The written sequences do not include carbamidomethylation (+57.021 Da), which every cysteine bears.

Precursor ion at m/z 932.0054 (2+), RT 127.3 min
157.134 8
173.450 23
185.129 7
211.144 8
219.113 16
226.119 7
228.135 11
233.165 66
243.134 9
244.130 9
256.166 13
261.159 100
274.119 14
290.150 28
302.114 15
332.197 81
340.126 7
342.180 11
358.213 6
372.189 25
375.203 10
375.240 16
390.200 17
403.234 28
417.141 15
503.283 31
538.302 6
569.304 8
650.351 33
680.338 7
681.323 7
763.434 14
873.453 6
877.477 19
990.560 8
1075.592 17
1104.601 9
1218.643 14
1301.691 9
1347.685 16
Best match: LFAAIENNLNLFLENK, very strong
Precursor error: +1.3 ppm
Explained intensity: 80%
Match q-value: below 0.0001
Measured neutral mass: 1861.996 Da
Residues whose order the peaks leave open: L1-F2, E14-K16
Peak annotations:
157.13	int(AI-CO)
185.13	int(AI)
219.11	int(FA)
228.14	int(NL)
233.17	a2
243.13	int(IE)
244.13	y2-NH3
256.17	int(AAI)
261.16	b2
290.15	int(FAA)
332.20	b3
342.18	int(NNL)
372.19	y3-H2O
375.20	int(NLF)
375.24	a4
390.20	y3
403.23	b4
503.28	y4
650.35	y5
763.43	y6
873.45	b8
877.48	y7
990.56	y8
1104.60	y9
1218.64	y10
1347.69	y11

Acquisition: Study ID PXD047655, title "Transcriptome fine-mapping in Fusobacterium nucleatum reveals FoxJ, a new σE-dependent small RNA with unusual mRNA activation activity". Organism of origin: Fusobacterium nucleatum subsp. nucleatum ATCC 23726. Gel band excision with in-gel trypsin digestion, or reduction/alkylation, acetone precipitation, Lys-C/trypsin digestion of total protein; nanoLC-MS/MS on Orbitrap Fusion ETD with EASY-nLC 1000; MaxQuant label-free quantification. Sample details: strain: ATCC 23726; material: cells; genome: NZ_CP028109.1. Digestion of the proteins employed trypsin. Instrument and fragmentation method: Orbitrap Fusion, HCD.